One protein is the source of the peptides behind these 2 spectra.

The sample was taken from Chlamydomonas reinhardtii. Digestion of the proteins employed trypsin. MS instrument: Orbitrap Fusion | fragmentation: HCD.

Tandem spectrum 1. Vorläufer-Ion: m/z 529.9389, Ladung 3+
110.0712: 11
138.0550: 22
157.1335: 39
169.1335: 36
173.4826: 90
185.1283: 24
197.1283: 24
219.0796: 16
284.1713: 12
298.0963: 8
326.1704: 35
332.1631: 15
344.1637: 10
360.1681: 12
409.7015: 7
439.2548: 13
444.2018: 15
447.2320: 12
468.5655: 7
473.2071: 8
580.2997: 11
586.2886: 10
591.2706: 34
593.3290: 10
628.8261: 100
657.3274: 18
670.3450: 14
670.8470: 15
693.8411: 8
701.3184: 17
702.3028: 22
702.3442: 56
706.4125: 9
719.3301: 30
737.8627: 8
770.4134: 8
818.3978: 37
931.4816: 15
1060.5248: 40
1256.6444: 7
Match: LAM[+15.9949]PVEIVQFC[+57.0215]HK 99%
What each peak is:
H immonium: 110.0712
a2: 157.1335
int PV-CO: 169.1335
b2: 185.1283
int PV: 197.1283
int AM[+15.9949]: 219.0796
y2: 284.1713
int C[+57.0215]H: 298.0963
int PVE: 326.1704
b3: 332.1631
int M[+15.9949]PV: 344.1637
y5 2+: 360.1681
y6 2+: 409.7015
int PVEI: 439.2548
y3: 444.2018
y11 3+: 468.5655
int M[+15.9949]PVE: 473.2071
y9 2+: 580.2997
y4: 591.2706
b6-CH4SO: 593.3290
y10 2+: 628.8261
b6: 657.3274
y11-CH4SO 2+: 670.3450
y11-CH4SO 2+ iso1: 670.8470
y5-NH3: 702.3028
y11 2+: 702.3442
b7-CH4SO: 706.4125
y5: 719.3301
y12 2+: 737.8627
b7: 770.4134
y6: 818.3978
y7: 931.4816
y8: 1060.5248
y10: 1256.6444

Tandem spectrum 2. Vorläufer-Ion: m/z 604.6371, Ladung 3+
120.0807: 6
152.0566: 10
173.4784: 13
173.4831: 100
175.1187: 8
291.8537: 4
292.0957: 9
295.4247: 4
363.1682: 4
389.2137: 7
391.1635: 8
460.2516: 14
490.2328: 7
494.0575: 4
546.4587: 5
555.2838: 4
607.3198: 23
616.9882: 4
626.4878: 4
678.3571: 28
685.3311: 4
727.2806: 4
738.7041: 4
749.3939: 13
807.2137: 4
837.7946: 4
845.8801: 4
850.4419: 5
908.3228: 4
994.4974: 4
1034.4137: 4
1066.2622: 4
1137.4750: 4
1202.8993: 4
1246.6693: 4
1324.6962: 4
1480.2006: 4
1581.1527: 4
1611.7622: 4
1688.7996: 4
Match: SGM[+15.9949]VVGLGTGSTAAFAVDR 99%
What each peak is:
F immonium: 120.0807
y1: 175.1187
b3: 292.0957
a4: 363.1682
y3: 389.2137
b4: 391.1635
y4: 460.2516
b5: 490.2328
y5: 607.3198
y6: 678.3571
y7: 749.3939
y8: 850.4419
y10: 994.4974

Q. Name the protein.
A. ribose-5-phosphate isomerase (CHLRE_03g187450v5, A8IRQ1).

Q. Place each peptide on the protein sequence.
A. SGMVVGLGTGSTAAFAVDR (50-68), LAMPVEIVQFCHK (165-177).

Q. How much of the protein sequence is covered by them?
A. The coverage comes to 32 of 269 residues, or 12%.